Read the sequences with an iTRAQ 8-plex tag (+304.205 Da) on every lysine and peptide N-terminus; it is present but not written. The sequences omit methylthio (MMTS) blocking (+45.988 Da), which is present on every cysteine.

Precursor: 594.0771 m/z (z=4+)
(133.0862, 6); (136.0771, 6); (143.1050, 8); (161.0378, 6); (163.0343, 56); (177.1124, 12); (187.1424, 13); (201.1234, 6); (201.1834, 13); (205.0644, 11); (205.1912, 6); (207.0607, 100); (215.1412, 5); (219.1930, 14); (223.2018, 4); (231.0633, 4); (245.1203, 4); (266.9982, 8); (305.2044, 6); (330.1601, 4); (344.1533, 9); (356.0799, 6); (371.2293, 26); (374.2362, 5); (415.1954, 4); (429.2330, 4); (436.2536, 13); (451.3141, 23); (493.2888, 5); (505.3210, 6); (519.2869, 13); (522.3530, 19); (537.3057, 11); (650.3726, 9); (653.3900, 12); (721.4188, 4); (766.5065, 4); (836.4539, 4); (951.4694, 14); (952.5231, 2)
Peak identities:
y1 451.3141
y2 522.3530
y3 653.3900
b1 436.2536
b2 537.3057
b3 650.3726
b4 721.4188
b5 836.4539
b6 951.4694
y2-NH3 505.3210
b2-H2O 519.2869
int(DVTL) 429.2330
What it could be: {"MTLADDVTLDDLIMAK": "99%"}
Molecular formula: C89[13C]14H177N23[15N]2O33S2; Precursor error: +0.0 ppm; Intensity explained: 27%; Bonds covered: 9 of 15; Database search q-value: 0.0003; From protein: 26S proteasome regulatory subunit 4 (PSMC1, P62191); Residues: 372-387; Species: Homo sapiens; Measured neutral mass: 2372.279 Da

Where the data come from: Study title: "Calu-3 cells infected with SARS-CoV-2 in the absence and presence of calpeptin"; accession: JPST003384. This sample is of Homo sapiens origin. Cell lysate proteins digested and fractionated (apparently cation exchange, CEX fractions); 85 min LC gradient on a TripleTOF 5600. Sample conditions: strain: Calu-3; material: cells. The digesting enzyme was trypsin. Recorded on TripleTOF 5600.